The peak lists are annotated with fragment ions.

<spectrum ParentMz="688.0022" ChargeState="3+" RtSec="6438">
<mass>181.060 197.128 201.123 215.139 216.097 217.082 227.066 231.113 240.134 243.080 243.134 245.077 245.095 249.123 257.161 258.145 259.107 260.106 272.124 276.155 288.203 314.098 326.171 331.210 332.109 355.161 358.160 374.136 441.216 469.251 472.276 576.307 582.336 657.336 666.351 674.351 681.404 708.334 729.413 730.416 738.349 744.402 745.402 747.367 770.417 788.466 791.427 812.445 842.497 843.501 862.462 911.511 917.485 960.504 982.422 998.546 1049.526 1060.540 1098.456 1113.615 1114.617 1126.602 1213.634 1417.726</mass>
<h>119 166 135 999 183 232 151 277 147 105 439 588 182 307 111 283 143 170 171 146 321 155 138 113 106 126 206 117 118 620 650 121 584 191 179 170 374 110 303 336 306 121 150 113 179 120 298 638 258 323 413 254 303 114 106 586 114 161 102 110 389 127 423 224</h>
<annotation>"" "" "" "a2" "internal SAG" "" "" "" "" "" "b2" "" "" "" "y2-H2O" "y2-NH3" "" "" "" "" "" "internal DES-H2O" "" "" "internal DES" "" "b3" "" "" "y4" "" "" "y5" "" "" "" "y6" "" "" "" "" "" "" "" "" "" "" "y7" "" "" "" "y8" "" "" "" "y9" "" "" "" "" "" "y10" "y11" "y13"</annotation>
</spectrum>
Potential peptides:
  LEDESAGFSQSVMVIGHQK (near certain, 99%)
Mods: none; Theoretical neutral mass: 2060.9837 Da; Mass error: +0.5 ppm; Cleavages seen: 11 of 18; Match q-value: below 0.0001; Protein match: Acetyl-coenzyme A carboxylase carboxyl transferase subunit alpha (accA, Q8KG09); Position in protein: 114-132; Taxon: Chlorobaculum tepidum; Neutral mass: 2060.985 Da; Order not fixed by the main ion series: L1-E2, E4-A6, G7-F8, G16-K19
Apparently also in the isolation window: MQDGVIGSLPVEK (2+), giving 260.106 b2 | 276.155 y2 | 472.276 y4 | 729.413 y7 | 842.497 y8 | 1113.615 y11

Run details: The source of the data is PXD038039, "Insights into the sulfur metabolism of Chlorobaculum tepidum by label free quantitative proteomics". Source species: Chlorobaculum tepidum TLS. Experimental condition: material: whole cell lysate; time: 20 hours post incubation. Proteins were proteolysed with trypsin. Fragmentation by HCD.